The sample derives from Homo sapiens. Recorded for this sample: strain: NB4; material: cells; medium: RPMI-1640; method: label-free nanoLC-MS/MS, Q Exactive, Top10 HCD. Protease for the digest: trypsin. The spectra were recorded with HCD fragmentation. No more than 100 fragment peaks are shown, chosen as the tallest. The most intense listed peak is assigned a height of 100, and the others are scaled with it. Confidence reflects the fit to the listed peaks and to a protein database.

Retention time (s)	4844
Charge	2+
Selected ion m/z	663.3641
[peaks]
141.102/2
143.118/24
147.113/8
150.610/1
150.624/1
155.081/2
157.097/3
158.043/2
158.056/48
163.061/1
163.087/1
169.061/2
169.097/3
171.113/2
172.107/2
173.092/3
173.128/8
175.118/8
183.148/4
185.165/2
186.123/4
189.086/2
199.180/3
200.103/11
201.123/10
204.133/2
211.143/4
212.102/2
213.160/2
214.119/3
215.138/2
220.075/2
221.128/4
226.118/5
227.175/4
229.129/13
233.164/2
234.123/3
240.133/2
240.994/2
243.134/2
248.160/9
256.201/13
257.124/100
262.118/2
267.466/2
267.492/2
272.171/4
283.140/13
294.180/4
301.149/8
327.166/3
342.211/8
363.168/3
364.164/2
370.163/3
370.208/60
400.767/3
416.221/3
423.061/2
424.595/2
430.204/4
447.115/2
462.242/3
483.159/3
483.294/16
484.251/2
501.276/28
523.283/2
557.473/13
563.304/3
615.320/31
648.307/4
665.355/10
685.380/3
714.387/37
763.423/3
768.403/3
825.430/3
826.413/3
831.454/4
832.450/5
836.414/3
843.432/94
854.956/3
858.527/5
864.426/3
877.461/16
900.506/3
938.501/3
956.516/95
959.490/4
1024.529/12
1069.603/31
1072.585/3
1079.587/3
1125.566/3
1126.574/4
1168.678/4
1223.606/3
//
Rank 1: [Carbamyl]-NVLIEVNPQTR, 0.99
Modified residues: carbamylation on the N-terminus
Molecular formula: C56H96N18O19
Calculated monoisotopic mass: 1324.7099 Da
Matched intensity: 66%
Taxon: Homo sapiens
Measured neutral mass: 1324.714 Da
Interpreted peaks: y1 at 175.118, y4 at 501.276, y5 at 615.320, y6 at 714.387, y7 at 843.432, y8 at 956.516, y9 at 1069.603, y10 at 1168.678, b1 at 158.056, b2 at 257.124, b3 at 370.208, b4 at 483.294, y4-17 at 484.251, y7-17 at 826.413, y8-18 at 938.501, a2 at 229.129, a3 at 342.211, internal VL-28 at 185.165, internal VN-28 at 186.123, internal LI-28 at 199.180, internal NP at 212.102, internal VL at 213.160, internal VN at 214.119, internal IE-28 at 215.138, internal PQ at 226.118, internal LI at 227.175, internal IE at 243.134, internal PQT at 327.166